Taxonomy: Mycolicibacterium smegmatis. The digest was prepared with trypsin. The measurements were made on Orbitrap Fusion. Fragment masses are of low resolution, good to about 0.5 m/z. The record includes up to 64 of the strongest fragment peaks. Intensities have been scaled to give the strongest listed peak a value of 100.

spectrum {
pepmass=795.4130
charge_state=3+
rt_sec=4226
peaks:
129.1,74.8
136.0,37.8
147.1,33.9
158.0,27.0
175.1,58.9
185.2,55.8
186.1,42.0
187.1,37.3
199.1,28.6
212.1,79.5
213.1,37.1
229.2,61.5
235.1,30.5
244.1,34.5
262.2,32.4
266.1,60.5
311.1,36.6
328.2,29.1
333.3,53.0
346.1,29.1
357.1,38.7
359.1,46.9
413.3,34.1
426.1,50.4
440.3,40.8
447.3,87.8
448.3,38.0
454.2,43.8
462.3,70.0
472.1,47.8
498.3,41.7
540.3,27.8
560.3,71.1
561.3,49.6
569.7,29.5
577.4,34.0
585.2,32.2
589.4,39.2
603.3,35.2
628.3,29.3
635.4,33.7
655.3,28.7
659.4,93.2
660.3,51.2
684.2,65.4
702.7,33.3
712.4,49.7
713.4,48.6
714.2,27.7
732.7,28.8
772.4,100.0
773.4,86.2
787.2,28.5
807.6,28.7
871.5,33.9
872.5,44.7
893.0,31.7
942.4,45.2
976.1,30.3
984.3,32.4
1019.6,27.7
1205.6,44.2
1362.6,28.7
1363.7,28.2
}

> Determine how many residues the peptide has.
Its length is 22 residues.

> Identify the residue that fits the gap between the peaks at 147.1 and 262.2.
The distance between the peaks is 115.1, which fits the residue mass of aspartate (D), 115.0.

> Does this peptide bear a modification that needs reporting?
No, nothing to report.

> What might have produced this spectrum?
HKPTFTPNVDGGDFVIVINADK
Estimated confidence: high, 99%
Could also be: n/a

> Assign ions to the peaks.
772.4 y7; 659.4 y6; 447.3 y4; 129.1 y1-H2O; 560.3 y5; 462.3 b8++; 684.2 b13++; 266.1 b2; 333.3 y3; 660.3 y6 iso1; 712.4 b6; 147.1 y1; 871.5 y8; 262.2 y2; 569.7 b10++; 346.1 b3-NH3; 1362.6 y13; 1363.7 y13 iso1

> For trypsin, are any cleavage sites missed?
Count: 0.

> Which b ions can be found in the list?
b2, b6, b8, b10 and b13.